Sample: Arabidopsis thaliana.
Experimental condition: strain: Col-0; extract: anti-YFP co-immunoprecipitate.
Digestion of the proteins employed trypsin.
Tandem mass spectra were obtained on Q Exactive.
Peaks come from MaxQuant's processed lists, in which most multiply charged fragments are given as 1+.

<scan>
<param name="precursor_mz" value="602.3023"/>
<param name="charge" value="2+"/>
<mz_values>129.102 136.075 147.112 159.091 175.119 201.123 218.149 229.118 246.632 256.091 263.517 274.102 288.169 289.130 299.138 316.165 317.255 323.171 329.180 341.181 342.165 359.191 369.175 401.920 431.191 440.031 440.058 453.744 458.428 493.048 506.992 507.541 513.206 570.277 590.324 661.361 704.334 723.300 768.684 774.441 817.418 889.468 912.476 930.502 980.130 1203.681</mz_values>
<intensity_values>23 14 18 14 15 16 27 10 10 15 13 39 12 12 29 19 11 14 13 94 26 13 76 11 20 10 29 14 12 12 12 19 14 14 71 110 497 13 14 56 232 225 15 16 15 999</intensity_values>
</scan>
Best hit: EGSLLGWNEAK (confidence 0.99)
Precursor mass error: -2.6 ppm
Intensity explained: 33%
Cleavages seen: 5 of 10
Explained peaks:
y6	704.334
y7	817.418
b4-H2O	369.175
b3	274.102
y2	218.149
y1-H2O	129.102
y1	147.112
y2-NH3	201.123
y8	930.502
b3-H2O	256.091
imm(W)	159.091
y3-H2O	329.180